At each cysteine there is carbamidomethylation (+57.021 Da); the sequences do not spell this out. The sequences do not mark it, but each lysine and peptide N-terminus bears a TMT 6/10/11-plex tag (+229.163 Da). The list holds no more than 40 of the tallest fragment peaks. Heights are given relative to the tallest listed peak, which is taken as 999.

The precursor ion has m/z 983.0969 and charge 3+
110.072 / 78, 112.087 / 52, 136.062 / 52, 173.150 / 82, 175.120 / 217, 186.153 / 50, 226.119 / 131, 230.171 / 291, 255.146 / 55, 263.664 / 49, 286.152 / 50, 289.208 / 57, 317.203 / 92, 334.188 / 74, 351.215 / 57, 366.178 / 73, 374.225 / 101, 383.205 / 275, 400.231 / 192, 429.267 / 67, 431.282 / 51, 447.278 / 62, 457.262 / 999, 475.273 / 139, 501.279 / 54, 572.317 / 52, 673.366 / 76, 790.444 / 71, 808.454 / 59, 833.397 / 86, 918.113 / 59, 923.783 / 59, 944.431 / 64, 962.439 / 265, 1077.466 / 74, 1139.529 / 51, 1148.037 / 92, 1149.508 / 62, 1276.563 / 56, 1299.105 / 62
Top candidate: SGTPPRPGS[Phospho]VT[Phospho]NMQADECTATPQR
Match confidence: 50%
Other possibilities: SGT[Phospho]PPRPGS[Phospho]VTNMQADECTATPQR - 30%; SGT[Phospho]PPRPGSVT[Phospho]NMQADECTATPQR - 20%
Protein: Serine/arginine repetitive matrix protein 2 (Srrm2, Q8BTI8); Position in protein: 821-844
Fragment matches for the first candidate: 112.09 (imm R-NH3), 175.12 (y1), 226.12 (int(PQ)), 230.17 (tag ion), 286.15 (y2-NH3), 289.21 (a1), 317.20 (b1), 351.22 (int(PPR)), 374.23 (b2), 383.21 (y3-NH3), 400.23 (y3), 447.28 (a3), 457.26 (b3-H2O), 475.27 (b3), 501.28 (y4), 673.37 (y6), 808.45 (b6-NH3), 833.40 (y7), 944.43 (y8-H2O), 962.44 (y8), 1077.47 (y9), 1276.56 (y11)

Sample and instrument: Sample organism: Mus musculus. Conditions of this sample: strain: C57BL/6J; material: pancreatic islets.